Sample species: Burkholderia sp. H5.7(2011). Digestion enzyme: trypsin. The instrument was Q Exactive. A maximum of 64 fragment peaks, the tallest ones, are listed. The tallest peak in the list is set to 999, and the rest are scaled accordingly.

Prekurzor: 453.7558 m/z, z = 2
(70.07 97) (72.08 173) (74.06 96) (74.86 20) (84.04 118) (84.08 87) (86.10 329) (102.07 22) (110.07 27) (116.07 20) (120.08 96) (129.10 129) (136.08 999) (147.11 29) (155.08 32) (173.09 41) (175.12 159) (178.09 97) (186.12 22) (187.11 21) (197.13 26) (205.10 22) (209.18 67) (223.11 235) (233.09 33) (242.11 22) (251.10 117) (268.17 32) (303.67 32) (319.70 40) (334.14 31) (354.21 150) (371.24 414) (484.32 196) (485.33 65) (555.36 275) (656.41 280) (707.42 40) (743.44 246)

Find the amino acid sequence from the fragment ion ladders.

Precursor at m/z 453.7558 and 2+, hence neutral mass 905.497 Da.

y ladder as read from the C-terminus, with water plus a proton (19.018) as the base:
y1 175.12: +156.10 = R
y3 371.24: +196.12 = a mass that would fit P + V
y4 484.32: +113.08 = L/I
y5 555.36: +71.04 = A
y6 656.41: +101.05 = T
y7 743.44: +87.03 = S
Delta mass, final y ion to intact peptide (MH+): 163.06 = Y

That gives YSTAL<196.12>R; these steps do not settle the rest. Any L could be I.

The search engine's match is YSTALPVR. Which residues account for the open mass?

The gap of 196.12 is PV, calculated 196.121.
Total: 905.497 Da calculated, 905.497 Da from the precursor.

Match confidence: 99%
Marked peaks:
70.07 P immonium
72.08 V immonium
74.06 T immonium
86.10 L/I immonium
136.08 Y immonium
155.08 TA-H2O internal
173.09 TA internal
175.12 y(1)
197.13 PV internal
223.11 a(2)
233.09 b(2)-H2O
251.10 b(2)
319.70 y(6)-H2O++
334.14 b(3)-H2O
354.21 y(3)-NH3
371.24 y(3)
484.32 y(4)
555.36 y(5)
656.41 y(6)
743.44 y(7)